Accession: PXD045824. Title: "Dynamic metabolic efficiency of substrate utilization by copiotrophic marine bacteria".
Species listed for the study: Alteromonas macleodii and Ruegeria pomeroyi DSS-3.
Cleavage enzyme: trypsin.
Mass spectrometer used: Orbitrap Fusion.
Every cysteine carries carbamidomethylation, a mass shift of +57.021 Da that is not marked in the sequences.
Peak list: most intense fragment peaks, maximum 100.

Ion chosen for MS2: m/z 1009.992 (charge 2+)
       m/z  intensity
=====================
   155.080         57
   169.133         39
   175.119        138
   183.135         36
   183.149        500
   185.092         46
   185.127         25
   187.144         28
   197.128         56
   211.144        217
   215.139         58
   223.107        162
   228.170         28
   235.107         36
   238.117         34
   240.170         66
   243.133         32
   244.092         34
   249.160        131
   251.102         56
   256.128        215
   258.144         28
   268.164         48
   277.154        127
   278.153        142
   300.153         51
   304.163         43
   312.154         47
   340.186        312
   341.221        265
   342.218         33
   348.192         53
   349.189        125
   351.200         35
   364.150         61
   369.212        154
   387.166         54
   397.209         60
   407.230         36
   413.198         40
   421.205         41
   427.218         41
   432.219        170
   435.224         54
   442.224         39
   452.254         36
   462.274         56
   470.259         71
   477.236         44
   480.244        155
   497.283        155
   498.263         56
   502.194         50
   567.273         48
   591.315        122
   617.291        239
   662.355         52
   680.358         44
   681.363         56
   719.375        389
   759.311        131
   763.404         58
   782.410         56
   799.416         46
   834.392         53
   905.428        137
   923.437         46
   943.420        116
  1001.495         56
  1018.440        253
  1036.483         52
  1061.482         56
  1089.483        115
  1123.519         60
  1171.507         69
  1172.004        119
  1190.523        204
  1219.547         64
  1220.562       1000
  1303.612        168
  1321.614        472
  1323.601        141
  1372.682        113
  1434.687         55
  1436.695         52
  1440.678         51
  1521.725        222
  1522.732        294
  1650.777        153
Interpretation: TGPIESLTPSMADGAELAMK
Estimated probability: 99%
Lower-ranked matches: n/a
Modifications: none
Chemical formula: C85H143N21O31S2
Calculated monoisotopic mass: 2017.9700 Da
Matched intensity: 60%
Observed mass: 2017.969 Da
Termini: one end was not made by the enzyme
Order not fixed by the main ion series: T1-P3, M19-K20
Annotated peaks:
| m/z | ion |
|---|---|
| 278.15 | y2 |
| 349.19 | y3 |
| 462.27 | y4 |
| 591.32 | y5 |
| 662.36 | y6 |
| 719.38 | y7 |
| 834.39 | y8 |
| 905.43 | y9 |
| 1036.48 | y10 |
| 1123.52 | y11 |
| 1220.56 | y12 |
| 1321.61 | y13 |
| 1434.69 | y14 |
| 1521.73 | y15 |
| 1650.78 | y16 |
| 256.13 | b3 |
| 369.21 | b4 |
| 498.26 | b5 |
| 799.42 | b8 |
| 1303.61 | y13-18 |
| 238.12 | b3-18 |
| 351.20 | b4-18 |
| 480.24 | b5-18 |
| 567.27 | b6-18 |
| 680.36 | b7-18 |
| 470.26 | a5 |
| 155.08 | internal GP |
| 183.15 | internal PI-28 |
| 185.09 | internal PS |
| 185.13 | internal LA |
| 187.14 | internal LT-28 |
| 197.13 | internal LT-18 |
| 211.14 | internal PI |
| 215.14 | internal LT |
| 243.13 | internal IE |
| 244.09 | internal ADG |
| 268.16 | internal GPI |
| 340.19 | internal PIE |
| 387.17 | internal PSMA |
| 397.21 | internal GPIE |
| 427.22 | internal PIES |
| 502.19 | internal PSMAD |
| 1522.73 | y15 13C |